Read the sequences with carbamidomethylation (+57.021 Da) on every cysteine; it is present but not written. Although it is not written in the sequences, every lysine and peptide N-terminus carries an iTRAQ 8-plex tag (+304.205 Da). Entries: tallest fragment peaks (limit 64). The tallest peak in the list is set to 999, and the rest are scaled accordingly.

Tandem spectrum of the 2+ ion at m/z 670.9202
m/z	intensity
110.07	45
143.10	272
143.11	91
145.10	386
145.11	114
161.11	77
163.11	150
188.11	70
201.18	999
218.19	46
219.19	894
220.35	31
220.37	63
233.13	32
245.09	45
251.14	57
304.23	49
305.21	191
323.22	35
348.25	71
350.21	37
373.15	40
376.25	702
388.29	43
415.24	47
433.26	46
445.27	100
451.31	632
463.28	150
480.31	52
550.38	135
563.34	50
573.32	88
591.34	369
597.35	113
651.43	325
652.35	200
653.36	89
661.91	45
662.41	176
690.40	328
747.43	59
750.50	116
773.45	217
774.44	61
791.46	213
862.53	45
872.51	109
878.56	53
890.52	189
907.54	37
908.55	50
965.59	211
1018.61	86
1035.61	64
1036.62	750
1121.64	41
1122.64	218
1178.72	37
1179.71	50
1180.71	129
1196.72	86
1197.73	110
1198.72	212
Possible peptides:
* ASQVTVK - 99%
Chemical formula: C45[13C]14H105N15[15N]2O17; Calculated monoisotopic mass: 1339.8285 Da; Precursor mass error: -2.0 ppm; Matched intensity: 42%; Cleavages seen: 6 of 6; From protein: Putative flavonol reductase/cinnamoyl-CoA reductase (C7M84_023409, A0A3R7MQQ2); Precursor neutral mass: 1339.826 Da; Order not shown by the fragments: none
Annotated peaks: 451.31 (y1 +K) | 550.38 (y2 +V) | 651.43 (y3 +T) | 750.50 (y4 +V) | 878.56 (y5 +Q) | 965.59 (y6 +S) | 376.25 (b1 +A) | 463.28 (b2 +S) | 591.34 (b3 +Q) | 690.40 (b4 +V) | 791.46 (b5 +T) | 890.52 (b6 +V) | 445.27 (b2-H2O) | 573.32 (b3-H2O) | 773.45 (b5-H2O) | 872.51 (b6-H2O) | 348.25 (a1) | 563.34 (a3) | 862.53 (a6) | 661.91 (parent-H2O(2+)) | 662.41 (parent-NH3(2+)) | 305.21 (tag ion)

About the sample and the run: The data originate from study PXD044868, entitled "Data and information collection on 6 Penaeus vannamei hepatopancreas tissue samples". The sample was sourced from Penaeus vannamei. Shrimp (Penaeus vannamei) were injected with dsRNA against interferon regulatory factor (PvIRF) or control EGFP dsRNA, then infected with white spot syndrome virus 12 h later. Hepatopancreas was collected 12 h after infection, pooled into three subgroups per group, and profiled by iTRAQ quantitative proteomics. Recorded for this sample: material: hepatopancreas; treatment: white spot syndrome virus infection; time: 12 h post infection. The peptides come from proteins digested with trypsin. MS used: Q Exactive HF.